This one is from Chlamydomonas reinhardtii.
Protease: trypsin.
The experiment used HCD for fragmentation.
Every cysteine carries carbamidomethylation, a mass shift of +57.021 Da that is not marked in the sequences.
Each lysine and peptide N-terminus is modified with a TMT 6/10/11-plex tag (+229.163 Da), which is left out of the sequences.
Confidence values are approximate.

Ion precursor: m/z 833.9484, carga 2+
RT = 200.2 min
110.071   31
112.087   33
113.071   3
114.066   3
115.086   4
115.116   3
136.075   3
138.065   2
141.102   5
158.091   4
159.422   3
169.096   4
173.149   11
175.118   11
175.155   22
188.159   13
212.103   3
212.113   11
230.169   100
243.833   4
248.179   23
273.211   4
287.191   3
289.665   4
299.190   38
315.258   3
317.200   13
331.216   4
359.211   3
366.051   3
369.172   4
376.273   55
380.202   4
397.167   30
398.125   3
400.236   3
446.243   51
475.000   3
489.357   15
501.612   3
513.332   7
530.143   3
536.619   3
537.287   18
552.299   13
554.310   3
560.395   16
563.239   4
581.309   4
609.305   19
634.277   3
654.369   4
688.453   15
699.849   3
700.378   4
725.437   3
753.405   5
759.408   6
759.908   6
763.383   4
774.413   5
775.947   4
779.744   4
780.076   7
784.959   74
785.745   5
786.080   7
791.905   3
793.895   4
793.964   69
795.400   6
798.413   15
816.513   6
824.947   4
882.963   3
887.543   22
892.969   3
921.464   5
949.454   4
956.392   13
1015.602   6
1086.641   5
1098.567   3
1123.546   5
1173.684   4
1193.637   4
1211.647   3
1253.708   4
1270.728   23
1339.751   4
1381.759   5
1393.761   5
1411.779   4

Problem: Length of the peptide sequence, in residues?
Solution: Residue count: 11.

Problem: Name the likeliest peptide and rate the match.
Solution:
#1 S[+79.9663]PSAQAQQAIK: 99%

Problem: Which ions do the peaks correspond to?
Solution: 230.169 (whole tag), 784.959 (p-H3PO4++), 376.273 (y1+), 397.167 (b1+), 1270.728 (y10+), 887.543 (y6+), 560.395 (y3+), 489.357 (y2+), 688.453 (y4+), 1015.602 (y7+), 816.513 (y5+), 1086.641 (y8+), 753.405 (b6-H3PO4+), 369.172 (a1+), 824.947 (p-H2O++), 563.239 (b3-H2O+), 1193.637 (b10-H3PO4+), 1253.708 (y10-NH3+), 1173.684 (y9+), 634.277 (b4-H2O+), 554.310 (b4-H3PO4+)

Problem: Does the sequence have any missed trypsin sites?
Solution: It has none.

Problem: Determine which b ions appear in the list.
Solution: b1.